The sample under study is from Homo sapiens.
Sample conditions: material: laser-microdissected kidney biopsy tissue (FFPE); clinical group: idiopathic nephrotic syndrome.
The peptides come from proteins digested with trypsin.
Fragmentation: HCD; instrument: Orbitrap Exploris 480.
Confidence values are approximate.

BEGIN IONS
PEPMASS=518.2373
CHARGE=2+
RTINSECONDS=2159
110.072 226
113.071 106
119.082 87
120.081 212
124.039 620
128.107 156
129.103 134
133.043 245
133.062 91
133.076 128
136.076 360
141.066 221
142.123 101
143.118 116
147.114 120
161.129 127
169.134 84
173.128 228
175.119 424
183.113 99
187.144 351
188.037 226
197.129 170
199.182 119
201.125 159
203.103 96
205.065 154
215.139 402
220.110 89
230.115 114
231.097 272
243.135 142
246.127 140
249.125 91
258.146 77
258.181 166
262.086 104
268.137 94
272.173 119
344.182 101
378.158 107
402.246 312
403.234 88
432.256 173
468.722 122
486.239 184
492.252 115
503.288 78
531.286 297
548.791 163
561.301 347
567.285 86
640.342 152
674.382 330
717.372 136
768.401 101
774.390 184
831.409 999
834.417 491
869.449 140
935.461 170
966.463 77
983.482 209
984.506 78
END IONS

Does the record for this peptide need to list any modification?
Yes, specifically oxidation on M2.

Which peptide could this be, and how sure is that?
GM[+15.9949]GGWEGGIR (0.99)

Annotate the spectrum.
[(175.119, "y1"), (402.246, "y4"), (531.286, "y5"), (717.372, "y6"), (774.390, "y7"), (831.409, "y8"), (205.065, "b2"), (262.086, "b3"), (141.066, "b2-64"), (486.239, "p-64(2+)")]